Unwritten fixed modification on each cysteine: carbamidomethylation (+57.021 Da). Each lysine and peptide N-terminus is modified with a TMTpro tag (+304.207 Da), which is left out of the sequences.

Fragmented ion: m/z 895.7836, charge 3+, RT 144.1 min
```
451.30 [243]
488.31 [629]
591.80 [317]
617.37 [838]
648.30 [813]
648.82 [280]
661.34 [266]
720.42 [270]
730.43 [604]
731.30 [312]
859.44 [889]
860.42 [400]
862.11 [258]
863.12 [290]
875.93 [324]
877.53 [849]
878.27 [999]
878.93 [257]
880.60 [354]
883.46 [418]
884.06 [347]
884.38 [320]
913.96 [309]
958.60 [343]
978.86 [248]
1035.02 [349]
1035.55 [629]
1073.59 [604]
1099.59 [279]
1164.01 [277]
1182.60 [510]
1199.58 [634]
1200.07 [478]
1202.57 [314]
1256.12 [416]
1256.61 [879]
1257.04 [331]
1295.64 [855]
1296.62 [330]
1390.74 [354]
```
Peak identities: 488.31 (y4), 617.37 (y5), 730.43 (y6), 859.44 (y7), 958.60 (y8), 1073.59 (y9), 1202.57 (y10), 1390.74 (y12), 720.42 (b4), 1035.55 (b7), 1182.60 (b8), 1295.64 (b9), 648.82 (b9++), 913.96 (b14++), 978.86 (b15++), 1035.02 (b16++), 1099.59 (b17++), 1164.01 (b18++), 1199.58 (b19++), 1256.61 (b20++), 731.30 (y6 iso1), 860.42 (y7 iso1), 1296.62 (b9 iso1)
Leading candidate: NTSIGEEFISTEDVELEEAIR
Probability correct: 99%
PTMs: only the fixed ones
Calculated monoisotopic mass: 2684.3353 Da
Precursor error: -2.4 ppm
Explained intensity: 60%
Bond coverage: 14 of 20
Protein match: E3 SUMO-protein ligase ZNF451 (ZNF451, Q9Y4E5)
Protein positions: 1035-1055
Taxon: Homo sapiens
Measured neutral mass: 2684.329 Da

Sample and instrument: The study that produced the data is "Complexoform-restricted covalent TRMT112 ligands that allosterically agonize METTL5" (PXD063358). The origin of the sample is Homo sapiens. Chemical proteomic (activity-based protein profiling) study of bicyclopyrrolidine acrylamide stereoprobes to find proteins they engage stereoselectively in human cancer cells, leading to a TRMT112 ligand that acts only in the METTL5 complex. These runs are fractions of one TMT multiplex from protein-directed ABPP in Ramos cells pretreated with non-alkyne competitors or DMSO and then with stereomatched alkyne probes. Experimental condition: strain: Ramos; material: cells; extract: streptavidin enrichment of probe-labelled proteins (protein-directed ABPP); method: TMT multiplex, MS3, Orbitrap; multiplexed conditions: DMSO or competitors FWG-1A, FWG-1B, FWG-2A, FWG-2B (50 µM, 3 h) followed by alkyne probes FWG-3A, FWG-3B, FWG-4A, FWG-4B (10 µM, 1 h); fraction: 03. The protease here was trypsin. Fragmentation | CID. Fragment tolerance: 0.5 m/z.